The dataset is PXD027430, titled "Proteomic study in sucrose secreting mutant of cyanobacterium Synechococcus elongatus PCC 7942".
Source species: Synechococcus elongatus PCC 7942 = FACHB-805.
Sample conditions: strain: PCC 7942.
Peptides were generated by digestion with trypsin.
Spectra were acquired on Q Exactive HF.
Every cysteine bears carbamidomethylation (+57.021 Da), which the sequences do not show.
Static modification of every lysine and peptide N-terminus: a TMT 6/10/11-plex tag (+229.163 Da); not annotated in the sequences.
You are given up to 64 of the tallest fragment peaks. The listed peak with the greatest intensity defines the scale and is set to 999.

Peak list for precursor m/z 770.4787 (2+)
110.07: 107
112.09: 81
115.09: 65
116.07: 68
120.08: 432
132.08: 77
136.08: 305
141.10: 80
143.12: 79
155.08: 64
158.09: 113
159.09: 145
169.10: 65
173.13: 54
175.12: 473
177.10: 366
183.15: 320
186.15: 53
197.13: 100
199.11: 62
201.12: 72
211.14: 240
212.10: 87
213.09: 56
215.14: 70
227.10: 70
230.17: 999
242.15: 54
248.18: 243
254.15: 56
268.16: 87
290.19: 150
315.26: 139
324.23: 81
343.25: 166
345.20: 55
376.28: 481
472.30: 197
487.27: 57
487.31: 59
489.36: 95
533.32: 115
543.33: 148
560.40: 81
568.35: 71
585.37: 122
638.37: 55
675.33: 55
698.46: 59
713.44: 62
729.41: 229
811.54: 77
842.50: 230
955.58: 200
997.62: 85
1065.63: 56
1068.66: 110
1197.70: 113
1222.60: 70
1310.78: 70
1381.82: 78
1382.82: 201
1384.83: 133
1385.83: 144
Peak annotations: y1 +R (175.12) | y5 (585.37) | y6 +L (698.46) | y7 +L (811.54) | y8 +W (997.62) | y9 +A (1068.66) | y10 +E (1197.70) | b1 +L (343.25) | b2 +E (472.30) | b3 +A (543.33) | b4 +W (729.41) | b5 +L (842.50) | b6 +L (955.58) | y1-NH3 (158.09) | y5-NH3 (568.35) | a1 (315.26) | int(LLP) (324.23) | immonium R-NH3 (112.09) | immonium W (159.09) | tag ion (230.17)
Leading candidate: LEAWLLPLLSR (prob. 0.99)
Chemical formula: C71[13C]4H123N16[15N]O17
Share of listed intensity explained: 42%
Bond coverage: 7 of 10